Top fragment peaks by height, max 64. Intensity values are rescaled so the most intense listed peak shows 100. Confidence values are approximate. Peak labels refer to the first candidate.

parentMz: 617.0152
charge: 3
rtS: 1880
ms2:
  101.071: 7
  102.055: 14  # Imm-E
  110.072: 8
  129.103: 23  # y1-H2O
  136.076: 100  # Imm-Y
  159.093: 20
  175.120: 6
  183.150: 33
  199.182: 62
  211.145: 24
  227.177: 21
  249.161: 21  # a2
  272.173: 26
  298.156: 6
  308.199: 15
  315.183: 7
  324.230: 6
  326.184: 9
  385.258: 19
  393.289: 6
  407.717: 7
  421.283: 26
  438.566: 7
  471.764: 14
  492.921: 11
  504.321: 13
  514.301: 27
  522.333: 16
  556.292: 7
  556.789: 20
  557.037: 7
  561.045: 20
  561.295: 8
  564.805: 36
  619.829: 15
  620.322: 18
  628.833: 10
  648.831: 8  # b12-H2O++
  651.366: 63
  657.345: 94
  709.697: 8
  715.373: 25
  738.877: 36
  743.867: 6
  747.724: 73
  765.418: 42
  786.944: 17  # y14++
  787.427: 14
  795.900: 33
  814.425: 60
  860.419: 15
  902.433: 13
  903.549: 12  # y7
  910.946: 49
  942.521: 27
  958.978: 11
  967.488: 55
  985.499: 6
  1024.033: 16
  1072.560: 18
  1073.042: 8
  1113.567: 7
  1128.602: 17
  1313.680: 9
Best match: YIEDALAGIPDRIFKK
Estimated probability: 0.60
Measured neutral mass: 1848.024 Da
Likely also present: LLPPIITENYGQWKYHEIPR, charge 4, m/z 617.59; its peaks: 175.120 (y1); 227.177 (b2); 272.173 (y2); 324.230 (b3); 385.258 (y3); 421.283 (b4); 514.301 (y4); 814.425 (y6); 942.521 (y7); 1128.602 (y8); 1313.680 (y10)

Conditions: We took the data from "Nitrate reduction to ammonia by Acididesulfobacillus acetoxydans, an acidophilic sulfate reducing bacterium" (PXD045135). The sample was obtained from Acididesulfobacillus acetoxydans. The protein sample was treated with trypsin for digestion. The fragmentation method was HCD, and the measurements were made on Orbitrap Exploris 480.